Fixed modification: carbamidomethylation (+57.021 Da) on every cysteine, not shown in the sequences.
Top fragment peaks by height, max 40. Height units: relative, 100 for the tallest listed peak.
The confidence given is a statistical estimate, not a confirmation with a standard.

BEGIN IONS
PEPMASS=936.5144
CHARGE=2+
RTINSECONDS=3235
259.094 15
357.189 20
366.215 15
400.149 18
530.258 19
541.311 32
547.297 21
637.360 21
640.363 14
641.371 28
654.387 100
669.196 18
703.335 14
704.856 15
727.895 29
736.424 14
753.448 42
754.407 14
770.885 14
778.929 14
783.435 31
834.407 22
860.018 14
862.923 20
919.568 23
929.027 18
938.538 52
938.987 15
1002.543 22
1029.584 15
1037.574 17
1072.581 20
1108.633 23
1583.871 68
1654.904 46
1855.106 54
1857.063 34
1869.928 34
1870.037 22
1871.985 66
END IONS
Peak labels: b6 (654.387); b7 +V (753.448); b12 (1108.633); b16 (1583.871); b17 +A (1654.904); b6-NH3 (637.360); b7-NH3 (736.424)
Top hit: IADQLIVGGGIANTFIAAQ (45%)

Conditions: The study covers Saccharomyces cerevisiae and Escherichia coli str. K-12 substr. W3110. Conditions of this sample: extract: newly synthesised protein eluate (amino acid-blocked streptavidin beads). Digest: trypsin. What were the spectra measured on? Bruker Daltonics timsTOF series.